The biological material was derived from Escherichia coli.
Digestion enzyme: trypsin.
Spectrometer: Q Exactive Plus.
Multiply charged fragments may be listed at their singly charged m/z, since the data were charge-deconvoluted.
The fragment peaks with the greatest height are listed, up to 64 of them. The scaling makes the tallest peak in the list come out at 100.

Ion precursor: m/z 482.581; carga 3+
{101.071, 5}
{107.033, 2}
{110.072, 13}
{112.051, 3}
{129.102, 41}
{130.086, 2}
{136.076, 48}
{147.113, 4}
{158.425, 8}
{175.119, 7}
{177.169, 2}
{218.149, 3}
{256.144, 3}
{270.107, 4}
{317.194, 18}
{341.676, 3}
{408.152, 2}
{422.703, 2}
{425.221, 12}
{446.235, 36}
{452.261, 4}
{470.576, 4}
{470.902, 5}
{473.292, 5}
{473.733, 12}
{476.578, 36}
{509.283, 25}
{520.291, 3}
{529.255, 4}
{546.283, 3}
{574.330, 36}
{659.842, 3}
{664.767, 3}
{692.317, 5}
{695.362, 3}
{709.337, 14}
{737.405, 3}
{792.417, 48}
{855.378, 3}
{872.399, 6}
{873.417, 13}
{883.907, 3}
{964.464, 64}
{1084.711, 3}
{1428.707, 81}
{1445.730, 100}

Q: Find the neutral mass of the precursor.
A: 1444.721 Da; that is (m/z − 1.00728) times 3.

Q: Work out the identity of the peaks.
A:
y1 +R: 175.119
y3 +AA: 317.194
y4 +E: 446.235
y5 +K: 574.330
y6 +Y: 737.405
b4: 546.283
b5 +Y: 709.337
b6 +Y: 872.399
b4-NH3: 529.255
b5-NH3: 692.317
b6-NH3: 855.378
a1: 101.071
prec-H2O³⁺: 476.578
prec: 1445.730
imm. Y: 136.076

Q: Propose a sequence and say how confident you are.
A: QFRNYYKEAAR (0.99)

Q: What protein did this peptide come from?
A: Small ribosomal subunit protein uS4 (rpsD, P0A7W0), residues 71 to 81.

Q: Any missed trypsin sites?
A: Number missed: 2, directly after R3 and K7.

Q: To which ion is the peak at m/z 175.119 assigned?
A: m/z 175.119 is identified as y1, representing the last residue (R), charge 1+.